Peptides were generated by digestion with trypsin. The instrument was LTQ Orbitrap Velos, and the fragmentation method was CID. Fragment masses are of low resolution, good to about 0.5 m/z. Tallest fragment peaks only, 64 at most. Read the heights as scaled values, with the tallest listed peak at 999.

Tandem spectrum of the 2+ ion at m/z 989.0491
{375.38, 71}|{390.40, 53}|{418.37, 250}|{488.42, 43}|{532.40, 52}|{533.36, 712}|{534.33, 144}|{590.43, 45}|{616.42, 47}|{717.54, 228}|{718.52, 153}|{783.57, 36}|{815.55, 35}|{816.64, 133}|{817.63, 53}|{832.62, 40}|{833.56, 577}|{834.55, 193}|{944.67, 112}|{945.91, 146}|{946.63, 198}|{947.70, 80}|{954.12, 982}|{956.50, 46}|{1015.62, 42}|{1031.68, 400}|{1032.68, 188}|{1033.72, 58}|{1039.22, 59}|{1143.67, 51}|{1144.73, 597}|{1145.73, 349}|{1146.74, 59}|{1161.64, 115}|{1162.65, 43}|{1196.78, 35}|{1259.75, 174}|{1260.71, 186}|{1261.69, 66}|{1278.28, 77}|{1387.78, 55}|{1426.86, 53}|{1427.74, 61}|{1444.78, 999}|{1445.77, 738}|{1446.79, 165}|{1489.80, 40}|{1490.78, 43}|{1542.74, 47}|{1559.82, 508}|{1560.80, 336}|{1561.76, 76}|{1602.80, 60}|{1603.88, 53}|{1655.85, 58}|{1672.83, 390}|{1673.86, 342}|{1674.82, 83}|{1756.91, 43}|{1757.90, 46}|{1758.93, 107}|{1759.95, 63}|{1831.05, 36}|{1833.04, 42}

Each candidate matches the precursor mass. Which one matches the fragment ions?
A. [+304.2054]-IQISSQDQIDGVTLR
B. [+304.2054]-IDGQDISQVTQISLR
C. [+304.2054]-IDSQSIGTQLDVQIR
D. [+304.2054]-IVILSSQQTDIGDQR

It is B, [+304.2054]-IDGQDISQVTQISLR. Ion matches (b and y): 7 for A, 23 for B, 5 for C and 3 for D.

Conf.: high
Fragment annotation:
y3 375.38
a1 390.40
b1 418.37
y4 488.42
b2 533.36
b2 13C 534.33
b3 590.43
y5 616.42
y6 717.54
b5-H2O 815.55
y7 816.64
y7 13C 817.63
b5 833.56
b5 13C 834.55
y8 944.67
b6 946.63
b6 13C 947.70
b7-H2O 1015.62
y9 1031.68
y9 13C 1032.68
b8-H2O 1143.67
y10 1144.73
y10 13C 1145.73
b8 1161.64
b8 13C 1162.65
y11 1259.75
b9 1260.71
b9 13C 1261.69
y12 1387.78
y13-H2O 1426.86
y13-NH3 1427.74
y13 1444.78
y13 13C 1445.77
b11 1489.80
b11 13C 1490.78
y14 1559.82
y14 13C 1560.80
b12 1602.80
b12 13C 1603.88